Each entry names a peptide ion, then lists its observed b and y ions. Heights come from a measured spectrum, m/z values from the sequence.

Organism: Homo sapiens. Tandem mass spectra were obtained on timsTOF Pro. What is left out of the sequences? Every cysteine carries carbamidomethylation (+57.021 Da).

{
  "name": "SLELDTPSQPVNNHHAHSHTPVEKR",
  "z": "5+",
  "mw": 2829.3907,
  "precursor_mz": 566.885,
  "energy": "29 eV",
  "ions": [[775.390,100,"y13^2"],[477.262,96,"y8^2"],[581.310,80,"y10^2"],[930.472,78,"y16^2"],[870.919,75,"b16^2"],[628.378,64,"y5"],[432.257,51,"y3"],[314.692,49,"y5^2"],[729.425,46,"y6"],[531.325,42,"y4"],[659.325,42,"b6"],[832.412,42,"y14^2"],[303.214,42,"y2"],[558.277,38,"b5"],[866.484,36,"y7"],[953.516,36,"y8"],[443.250,35,"b4"],[330.166,29,"b3"],[649.839,14,"y11^2"],[1161.612,7,"y10"]]
}

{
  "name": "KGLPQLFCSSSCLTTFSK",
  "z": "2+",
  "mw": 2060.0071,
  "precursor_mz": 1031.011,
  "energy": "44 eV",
  "ions": [[1031.534,100,"b9"],[637.403,63,"b6"],[696.393,57,"y6"],[482.261,48,"y4"],[784.472,44,"b7"],[1117.519,32,"y10"],[943.455,16,"y8"],[1277.550,7,"y11"]]
}

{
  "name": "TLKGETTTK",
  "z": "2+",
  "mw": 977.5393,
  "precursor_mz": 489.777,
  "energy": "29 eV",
  "ions": [[764.415,100,"y7"],[636.320,90,"y6"],[529.298,82,"b5"],[349.208,62,"y3"],[400.255,62,"b4"],[450.256,58,"y4"],[579.298,53,"y5"],[731.393,47,"b7"]]
}

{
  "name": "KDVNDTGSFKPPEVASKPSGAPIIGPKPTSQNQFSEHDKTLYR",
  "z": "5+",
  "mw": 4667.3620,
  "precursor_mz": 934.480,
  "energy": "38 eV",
  "ions": [[343.198,100,"b3"],[900.960,92,"b17^2"],[457.241,80,"b4"],[338.182,79,"y2"],[975.969,72,"y16^2"],[466.751,69,"y7^2"],[451.266,68,"y3"],[793.396,65,"b15^2"],[769.373,63,"y12^2"],[1314.182,46,"y23^2"],[836.912,44,"b16^2"],[572.267,42,"b5"],[552.314,39,"y4"],[964.437,33,"b9"],[680.409,26,"y5"],[673.315,24,"b6"],[1092.532,20,"b10"],[1021.513,17,"b20^2"]]
}